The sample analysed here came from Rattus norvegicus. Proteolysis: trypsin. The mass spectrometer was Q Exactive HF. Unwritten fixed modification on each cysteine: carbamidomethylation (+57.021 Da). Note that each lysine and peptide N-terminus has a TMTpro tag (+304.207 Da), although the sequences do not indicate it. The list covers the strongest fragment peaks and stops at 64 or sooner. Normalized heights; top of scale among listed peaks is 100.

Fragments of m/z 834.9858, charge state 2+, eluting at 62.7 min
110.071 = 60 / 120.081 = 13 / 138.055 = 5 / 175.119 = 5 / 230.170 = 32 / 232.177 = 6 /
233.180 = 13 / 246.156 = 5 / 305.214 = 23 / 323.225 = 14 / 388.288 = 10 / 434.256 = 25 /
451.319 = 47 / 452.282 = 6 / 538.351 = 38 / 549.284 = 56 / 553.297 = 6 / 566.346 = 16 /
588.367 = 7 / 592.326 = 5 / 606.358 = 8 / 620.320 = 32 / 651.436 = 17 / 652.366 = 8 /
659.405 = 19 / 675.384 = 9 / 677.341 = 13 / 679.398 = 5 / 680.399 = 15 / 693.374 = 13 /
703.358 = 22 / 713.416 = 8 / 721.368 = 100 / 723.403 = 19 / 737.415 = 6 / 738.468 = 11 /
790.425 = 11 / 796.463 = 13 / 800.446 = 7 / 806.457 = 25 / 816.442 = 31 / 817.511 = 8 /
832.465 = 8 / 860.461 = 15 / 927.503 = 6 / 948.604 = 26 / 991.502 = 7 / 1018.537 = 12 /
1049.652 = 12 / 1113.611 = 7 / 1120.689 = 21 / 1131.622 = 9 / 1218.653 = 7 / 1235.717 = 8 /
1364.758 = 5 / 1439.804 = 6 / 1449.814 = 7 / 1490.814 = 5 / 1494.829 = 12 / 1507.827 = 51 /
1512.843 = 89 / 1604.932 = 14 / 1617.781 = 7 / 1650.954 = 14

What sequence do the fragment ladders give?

The precursor's neutral mass is 1667.957 Da, given m/z 834.9858 and charge 2+.

Series: y; read from: C-terminus; start: water plus a proton (19.018):
y1 451.319: +432.301 = K(+304.21)
y2 538.351: +87.032 = S
y3 651.436: +113.085 = L/I
y4 738.468: +87.032 = S
y6 948.604: +210.136 = maybe L/I + P; order not shown
y7 1049.652: +101.048 = T
y8 1120.689: +71.037 = A
y9 1235.717: +115.028 = D
From the end of the y ladder to the whole peptide (MH+): 433.25 = E with the terminal +304.21

b series (read from the N-terminus; start 1.007, a proton):
b1 434.256: +433.249 = E with the terminal +304.21
b2 549.284: +115.028 = D
b3 620.320: +71.036 = A
b4 721.368: +101.048 = T
b(n) 1018.537: +297.169 = a gap (residues unknown)
b(n) 1131.622: +113.085 = L/I
b(n) 1218.653: +87.031 = S
From the last b ion to the whole peptide (MH+ - H2O): 432.30 = K(+304.21)

Combined: EDAT(210.136 Da)SLSK. These steps give only the mass of each gap. Each L may be isoleucine.

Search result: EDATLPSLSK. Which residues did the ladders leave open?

- LP: calculated 210.137, observed 210.136
Whole peptide: calculated 1667.959 Da, measured 1667.957.

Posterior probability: 0.99
Interpreted peaks: whole tag = 305.21, b1 = 434.26, y1 = 451.32, y2 = 538.35, b2 = 549.28, a3 = 592.33, b3 = 620.32, y3 = 651.44, a4 = 693.37, b4-H2O = 703.36, b4 = 721.37, y4 = 738.47, b5-H2O = 816.44, y5-H2O = 817.51, y6 = 948.60, b7 = 1018.54, y7 = 1049.65, b8-H2O = 1113.61, y8 = 1120.69, b8 = 1131.62, b9 = 1218.65, y9 = 1235.72